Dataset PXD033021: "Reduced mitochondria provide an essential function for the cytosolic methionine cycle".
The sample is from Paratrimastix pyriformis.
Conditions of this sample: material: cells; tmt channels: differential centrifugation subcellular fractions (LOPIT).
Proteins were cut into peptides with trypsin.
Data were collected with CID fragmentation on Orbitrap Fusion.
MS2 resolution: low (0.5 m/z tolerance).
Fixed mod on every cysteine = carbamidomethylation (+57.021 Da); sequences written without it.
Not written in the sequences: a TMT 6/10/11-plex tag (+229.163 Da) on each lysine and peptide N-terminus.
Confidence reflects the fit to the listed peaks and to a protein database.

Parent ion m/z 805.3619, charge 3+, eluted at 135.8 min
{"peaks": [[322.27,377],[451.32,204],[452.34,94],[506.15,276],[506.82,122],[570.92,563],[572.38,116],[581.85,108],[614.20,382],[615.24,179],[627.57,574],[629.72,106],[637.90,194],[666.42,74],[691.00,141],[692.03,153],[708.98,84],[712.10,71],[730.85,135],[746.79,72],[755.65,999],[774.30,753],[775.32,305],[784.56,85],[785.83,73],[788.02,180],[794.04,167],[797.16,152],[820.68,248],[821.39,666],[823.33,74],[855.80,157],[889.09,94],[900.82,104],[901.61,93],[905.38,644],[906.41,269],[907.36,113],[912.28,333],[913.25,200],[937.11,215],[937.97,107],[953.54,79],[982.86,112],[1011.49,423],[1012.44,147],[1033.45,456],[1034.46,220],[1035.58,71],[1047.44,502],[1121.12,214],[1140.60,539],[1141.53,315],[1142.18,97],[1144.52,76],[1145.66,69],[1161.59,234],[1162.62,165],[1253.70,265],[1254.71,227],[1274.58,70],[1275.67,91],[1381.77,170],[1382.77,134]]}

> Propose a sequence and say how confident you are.
YADSMDVELQQMCYEFR 99%

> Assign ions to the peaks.
y2	322.27
y3	451.32
b8++	570.92
y8-H2O++	572.38
y4	614.20
y4 isotope	615.24
b9++	627.57
y9++	637.90
b4	666.42
b11++	755.65
y5	774.30
y5 isotope	775.32
b13++	900.82
y6	905.38
y6 isotope	906.41
b6	912.28
b6 isotope	913.25
b14++	982.86
b7 or y16++	1011.49
y7	1033.45
y7 isotope	1034.46
b15++	1047.44
b8	1140.60
b8 isotope	1141.53
y8-NH3	1144.52
y8-NH3 isotope	1145.66
y8	1161.59
y8 isotope	1162.62
b9	1253.70
b9 isotope	1254.71
y9	1274.58
b10	1381.77
b10 isotope	1382.77

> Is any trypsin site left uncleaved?
No missed cleavages.